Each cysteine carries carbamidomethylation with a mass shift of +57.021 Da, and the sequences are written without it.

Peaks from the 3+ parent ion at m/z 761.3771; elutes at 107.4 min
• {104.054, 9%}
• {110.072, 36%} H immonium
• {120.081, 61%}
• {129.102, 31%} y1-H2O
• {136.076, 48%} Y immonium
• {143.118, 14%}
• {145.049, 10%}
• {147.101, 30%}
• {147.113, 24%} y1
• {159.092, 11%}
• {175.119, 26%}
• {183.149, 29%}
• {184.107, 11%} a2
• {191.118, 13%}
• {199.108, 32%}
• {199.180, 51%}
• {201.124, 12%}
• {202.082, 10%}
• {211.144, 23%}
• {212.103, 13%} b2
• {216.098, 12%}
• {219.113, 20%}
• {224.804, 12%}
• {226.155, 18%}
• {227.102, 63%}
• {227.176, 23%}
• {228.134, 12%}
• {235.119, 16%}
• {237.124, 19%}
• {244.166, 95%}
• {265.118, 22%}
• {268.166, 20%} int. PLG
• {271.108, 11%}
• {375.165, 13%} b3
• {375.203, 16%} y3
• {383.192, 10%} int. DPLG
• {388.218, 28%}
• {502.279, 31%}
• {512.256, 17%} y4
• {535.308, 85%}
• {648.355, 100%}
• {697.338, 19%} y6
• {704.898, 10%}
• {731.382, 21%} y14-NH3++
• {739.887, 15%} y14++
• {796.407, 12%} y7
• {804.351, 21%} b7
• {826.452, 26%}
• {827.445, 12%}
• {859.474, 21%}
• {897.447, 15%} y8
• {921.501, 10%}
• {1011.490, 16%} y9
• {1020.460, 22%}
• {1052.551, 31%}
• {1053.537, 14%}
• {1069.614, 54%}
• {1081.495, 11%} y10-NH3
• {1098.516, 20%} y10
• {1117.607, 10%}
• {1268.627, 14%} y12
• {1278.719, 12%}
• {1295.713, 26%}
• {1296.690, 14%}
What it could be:
1. NPYNSLDPLGLSNTVNAHNNK (prob. 99%)
Mods: none; Elemental formula: C97H152N30O34; Calculated mass: 2281.1087 Da; Intensity explained: 26%; Bond coverage: 12 of 20; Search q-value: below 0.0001; Protein: Uncharacterized protein (CHLRE_03g206750v5, A0A2K3DYY4); Residues: 79-99; Measured neutral mass: 2281.109 Da; Order taken from the database: N1-P2, N4-D7, P8-L9, G10-L11, N16-A17

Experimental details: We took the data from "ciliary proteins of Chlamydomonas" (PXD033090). This sample is of Chlamydomonas reinhardtii origin. Sample conditions: strain: 21gr (CC-1690, mt+); genotype: wild type; material: cilia. Proteins were digested with trypsin. Mass spectrometer: Q Exactive HF. Fragmentation method: HCD.